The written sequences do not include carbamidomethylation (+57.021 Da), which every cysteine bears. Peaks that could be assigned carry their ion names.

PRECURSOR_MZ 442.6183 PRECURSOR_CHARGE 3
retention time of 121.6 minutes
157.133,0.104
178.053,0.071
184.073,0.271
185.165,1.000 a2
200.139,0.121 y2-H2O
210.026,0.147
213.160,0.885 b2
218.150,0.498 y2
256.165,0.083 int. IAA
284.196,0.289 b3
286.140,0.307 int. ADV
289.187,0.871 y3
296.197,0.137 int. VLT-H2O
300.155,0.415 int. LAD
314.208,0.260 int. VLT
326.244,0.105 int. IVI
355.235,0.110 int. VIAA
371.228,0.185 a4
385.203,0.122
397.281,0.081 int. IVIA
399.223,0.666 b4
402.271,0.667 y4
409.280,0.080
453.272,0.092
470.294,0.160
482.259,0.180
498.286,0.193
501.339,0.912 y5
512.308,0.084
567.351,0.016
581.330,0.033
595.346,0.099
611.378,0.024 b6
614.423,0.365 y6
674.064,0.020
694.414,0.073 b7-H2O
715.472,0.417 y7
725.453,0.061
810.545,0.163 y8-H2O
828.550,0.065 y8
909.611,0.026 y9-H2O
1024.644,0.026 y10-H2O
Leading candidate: VLADVLTIVIAAK - 99%
Chemical formula: C62H112N14O17 | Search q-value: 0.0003 | Neutral mass: 1324.833 Da | Order not shown by the fragments: V1-L2, A12-K13

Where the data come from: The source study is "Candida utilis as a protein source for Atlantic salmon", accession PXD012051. The sample originates from Salmo salar. Plasma diluted to 40 µg protein, in-solution trypsin digestion, ZipTip C18 cleanup; nanoLC on 50 cm Acclaim PepMap C18 coupled to Q Exactive, DDA top-10 HCD, label-free MS1 quantification with MaxQuant. The sample: material: blood plasma. Peptides were generated by digestion with trypsin. Instrument used: Q Exactive.